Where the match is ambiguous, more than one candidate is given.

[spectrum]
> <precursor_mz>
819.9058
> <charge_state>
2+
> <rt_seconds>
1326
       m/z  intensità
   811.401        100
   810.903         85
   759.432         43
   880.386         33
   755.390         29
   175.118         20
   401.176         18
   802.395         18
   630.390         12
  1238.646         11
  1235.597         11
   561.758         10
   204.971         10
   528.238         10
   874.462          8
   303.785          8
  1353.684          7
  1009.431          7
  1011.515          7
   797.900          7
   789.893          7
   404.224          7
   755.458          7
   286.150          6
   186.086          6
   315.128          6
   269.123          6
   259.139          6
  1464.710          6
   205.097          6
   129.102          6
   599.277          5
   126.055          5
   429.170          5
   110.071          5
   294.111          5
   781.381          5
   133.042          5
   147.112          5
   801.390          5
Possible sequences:
1. ERDNLHDELIQTR - 0.90
PTMs: none
Chemical formula: C67H111N23O25
Calculated mass: 1637.8121 Da
Precursor error: -9.2 ppm
Cleavages seen: 10 of 12
Residues the ladder does not order: N4-L5, Q11-T12
Explained peaks: {"immonium H": 110.071, "y1": 175.118, "y2-17": 259.139, "b2-17": 269.123, "b2": 286.150, "b3": 401.176, "y3": 404.224, "b9^2+": 561.758, "y5": 630.390, "y12^2+": 755.390, "y6": 759.432, "p-18^2+": 810.903, "p-17^2+": 811.401, "y7": 874.462, "b7": 880.386, "b8": 1009.431, "y8": 1011.515, "b10": 1235.597, "y10": 1238.646, "b12": 1464.710}

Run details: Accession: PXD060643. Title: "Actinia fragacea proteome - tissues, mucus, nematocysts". Sample origin: Actinia fragacea. Sample conditions: extract: SDT buffer protein extract, trypsin digest. The sample was digested using trypsin. Which instrument and fragmentation? Q Exactive HF and HCD.